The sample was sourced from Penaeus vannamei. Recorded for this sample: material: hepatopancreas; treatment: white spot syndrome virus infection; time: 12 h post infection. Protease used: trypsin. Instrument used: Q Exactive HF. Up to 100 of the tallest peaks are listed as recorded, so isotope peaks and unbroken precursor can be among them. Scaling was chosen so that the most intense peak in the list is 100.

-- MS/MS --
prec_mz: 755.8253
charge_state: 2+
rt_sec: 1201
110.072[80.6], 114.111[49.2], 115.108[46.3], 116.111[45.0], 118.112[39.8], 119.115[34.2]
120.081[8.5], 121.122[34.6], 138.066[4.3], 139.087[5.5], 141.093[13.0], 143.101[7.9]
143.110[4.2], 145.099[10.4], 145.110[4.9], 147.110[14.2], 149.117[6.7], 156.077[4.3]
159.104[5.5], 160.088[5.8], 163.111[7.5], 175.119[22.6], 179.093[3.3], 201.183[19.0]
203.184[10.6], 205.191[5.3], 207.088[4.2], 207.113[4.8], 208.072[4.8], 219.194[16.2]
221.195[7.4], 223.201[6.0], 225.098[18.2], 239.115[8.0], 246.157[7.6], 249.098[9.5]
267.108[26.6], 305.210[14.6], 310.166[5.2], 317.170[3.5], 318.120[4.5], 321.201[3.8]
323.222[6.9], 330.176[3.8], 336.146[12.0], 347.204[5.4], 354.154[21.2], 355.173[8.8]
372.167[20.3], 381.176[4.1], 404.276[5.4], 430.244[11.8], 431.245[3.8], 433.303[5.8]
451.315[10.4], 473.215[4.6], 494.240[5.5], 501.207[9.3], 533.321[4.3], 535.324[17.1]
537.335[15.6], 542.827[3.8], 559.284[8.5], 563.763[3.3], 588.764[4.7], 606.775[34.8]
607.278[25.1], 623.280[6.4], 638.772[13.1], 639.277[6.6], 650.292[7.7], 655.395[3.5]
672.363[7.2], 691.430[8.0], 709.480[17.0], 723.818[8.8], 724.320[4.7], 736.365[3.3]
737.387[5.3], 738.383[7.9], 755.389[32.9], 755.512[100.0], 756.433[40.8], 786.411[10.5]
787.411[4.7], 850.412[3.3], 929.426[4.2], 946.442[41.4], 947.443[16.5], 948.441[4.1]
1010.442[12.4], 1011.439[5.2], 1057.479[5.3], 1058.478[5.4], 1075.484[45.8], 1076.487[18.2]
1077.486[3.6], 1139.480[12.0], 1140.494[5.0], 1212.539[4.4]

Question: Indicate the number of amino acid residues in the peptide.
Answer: The peptide has 12 residues.

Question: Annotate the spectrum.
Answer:
175.119,y1
246.157,y2
347.204,y3
494.240,y4
623.280,y5
736.365,y6
850.412,y7
1010.442,y8
1139.480,y9
638.772,y10++
372.167,b3
501.207,b4
330.176,y3-NH3
430.244,y4-CH4SO
559.284,y5-CH4SO
672.363,y6-CH4SO
786.411,y7-CH4SO
946.442,y8-CH4SO
1075.484,y9-CH4SO
1212.539,y10-CH4SO
606.775,y10-CH4SO++
354.154,b3-H2O
207.113,a2
473.215,a4
110.072,imm H
114.111,reporter ion
115.108,reporter ion
116.111,reporter ion
118.112,reporter ion
119.115,reporter ion
121.122,reporter ion
431.245,y4-CH4SO M+1
607.278,y10-CH4SO++ M+1
639.277,y10++ M+1
787.411,y7-CH4SO M+1
947.443,y8-CH4SO M+1
948.441,y8-CH4SO M+2
1011.439,y8 M+1
1076.487,y9-CH4SO M+1
1077.486,y9-CH4SO M+2

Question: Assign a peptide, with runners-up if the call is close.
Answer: FSHEC[Carbamidomethyl]NLEM[Oxidation]TAR
Estimated probability: 99%
Competing matches: n/a